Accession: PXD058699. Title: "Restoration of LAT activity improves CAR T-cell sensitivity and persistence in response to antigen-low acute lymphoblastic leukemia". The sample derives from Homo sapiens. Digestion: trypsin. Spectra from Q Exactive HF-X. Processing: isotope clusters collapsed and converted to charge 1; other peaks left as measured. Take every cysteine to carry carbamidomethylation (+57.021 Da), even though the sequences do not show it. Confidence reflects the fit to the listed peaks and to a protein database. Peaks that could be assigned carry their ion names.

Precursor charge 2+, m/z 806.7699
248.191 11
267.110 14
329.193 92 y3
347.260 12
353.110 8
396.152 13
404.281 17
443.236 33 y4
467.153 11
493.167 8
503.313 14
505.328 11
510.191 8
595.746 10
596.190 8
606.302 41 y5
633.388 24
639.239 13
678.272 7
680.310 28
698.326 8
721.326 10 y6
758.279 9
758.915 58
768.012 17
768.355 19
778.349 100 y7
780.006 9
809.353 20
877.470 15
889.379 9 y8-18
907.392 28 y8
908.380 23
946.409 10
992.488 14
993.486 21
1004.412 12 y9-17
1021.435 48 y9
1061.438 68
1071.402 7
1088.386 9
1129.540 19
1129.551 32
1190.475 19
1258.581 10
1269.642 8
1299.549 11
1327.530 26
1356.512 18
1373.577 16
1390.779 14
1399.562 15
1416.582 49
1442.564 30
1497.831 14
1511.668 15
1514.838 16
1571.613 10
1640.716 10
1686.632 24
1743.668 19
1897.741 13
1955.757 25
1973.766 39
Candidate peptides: {"AS[Phospho]GS[Phospho]ENEGDYNPGR": "99%"}
Precursor error: +0.8 ppm; Matched intensity: 28%; Protein's organism: Homo sapiens